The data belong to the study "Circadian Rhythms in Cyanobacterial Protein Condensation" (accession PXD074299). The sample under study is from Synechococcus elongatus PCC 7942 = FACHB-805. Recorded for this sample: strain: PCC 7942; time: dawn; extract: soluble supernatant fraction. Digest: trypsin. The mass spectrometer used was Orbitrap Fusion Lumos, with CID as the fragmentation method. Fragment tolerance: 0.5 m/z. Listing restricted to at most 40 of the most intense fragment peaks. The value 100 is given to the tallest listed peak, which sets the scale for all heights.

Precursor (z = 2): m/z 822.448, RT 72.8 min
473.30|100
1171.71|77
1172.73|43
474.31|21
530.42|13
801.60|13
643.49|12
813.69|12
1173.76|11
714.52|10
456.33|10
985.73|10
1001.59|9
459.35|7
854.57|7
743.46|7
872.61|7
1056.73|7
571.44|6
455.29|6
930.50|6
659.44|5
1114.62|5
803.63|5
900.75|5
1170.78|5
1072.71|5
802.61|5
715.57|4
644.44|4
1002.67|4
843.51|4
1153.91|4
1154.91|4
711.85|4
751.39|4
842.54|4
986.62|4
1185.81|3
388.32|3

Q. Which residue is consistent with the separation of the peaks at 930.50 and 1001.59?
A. The gap is 71.09, which matches alanine (A), residue mass 71.04.

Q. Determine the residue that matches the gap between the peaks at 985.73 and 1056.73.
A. Peak-to-peak difference 71.00; matches alanine (A), residue mass 71.04.

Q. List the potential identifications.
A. [+229.1629]-SAAAIASALADPSNR
How sure: 0.99

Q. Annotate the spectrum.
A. 388.32: b2 | 455.29: y4-18 | 456.33: y4-17 | 459.35: b3 | 473.30: y4 | 474.31: y4 13C | 530.42: b4 | 643.49: b5 | 644.44: b5 13C | 659.44: y6 | 714.52: b6 | 715.57: b6 13C | 801.60: b7 | 802.61: b7 13C | 813.69: precursor-18^2 | 843.51: y8 | 854.57: b8-18 | 872.61: b8 | 930.50: y9 | 985.73: b9 | 986.62: b9 13C | 1001.59: y10 | 1002.67: y10 13C | 1056.73: b10 | 1114.62: y11 | 1171.71: b11 | 1172.73: b11 13C | 1185.81: y12

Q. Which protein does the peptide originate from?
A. D-alanine--D-alanine ligase (ddl, Q31KL4), residues 23 to 37.

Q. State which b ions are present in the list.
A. b2, b3, b4, b5, b6, b7, b8, b9, b10 and b11.

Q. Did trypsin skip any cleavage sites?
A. It has none.

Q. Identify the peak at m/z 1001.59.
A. m/z 1001.59 corresponds to y10, i.e. the last 10 residues (ASALADPSNR), charge 1+.